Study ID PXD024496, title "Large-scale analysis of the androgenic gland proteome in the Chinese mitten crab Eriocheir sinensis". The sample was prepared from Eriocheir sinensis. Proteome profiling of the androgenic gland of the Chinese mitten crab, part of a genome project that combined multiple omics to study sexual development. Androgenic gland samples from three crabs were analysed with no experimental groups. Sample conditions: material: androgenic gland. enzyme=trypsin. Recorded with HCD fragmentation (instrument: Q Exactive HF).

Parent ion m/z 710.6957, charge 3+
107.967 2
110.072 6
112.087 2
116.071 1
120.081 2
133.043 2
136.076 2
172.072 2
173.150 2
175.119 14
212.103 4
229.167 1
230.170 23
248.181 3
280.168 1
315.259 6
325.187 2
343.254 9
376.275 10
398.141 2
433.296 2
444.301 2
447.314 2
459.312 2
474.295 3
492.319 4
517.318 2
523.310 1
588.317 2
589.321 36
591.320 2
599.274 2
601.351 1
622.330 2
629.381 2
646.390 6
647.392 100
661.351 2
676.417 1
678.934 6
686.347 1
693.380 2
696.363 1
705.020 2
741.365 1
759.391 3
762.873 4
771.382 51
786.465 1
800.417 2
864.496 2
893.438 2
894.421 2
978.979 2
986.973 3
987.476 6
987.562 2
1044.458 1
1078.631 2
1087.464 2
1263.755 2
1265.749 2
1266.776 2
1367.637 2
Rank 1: [TMT6plex]-IMDPNIIGHEHYNVAR, carrying a sodium ion in place of a proton (+21.982 Da) at an undetermined site
How sure: good, 90%
Observed mass: 2129.065 Da
Fragment matches:
ion	m/z
immonium H	110.072
immonium R-NH3	112.087
immonium Y	136.076
y1	175.119
tag ion	230.170
a1	315.259
int. PNI	325.187
b1	343.254
b2	474.295
b3	589.321
y5	622.330
b10++	686.347
precursor-NH3+++	705.020
y6	759.391
y13-NH3++	762.873
y13++	771.382
b5	800.417
b13++	893.438
y15++	894.421
y9-NH3	1087.464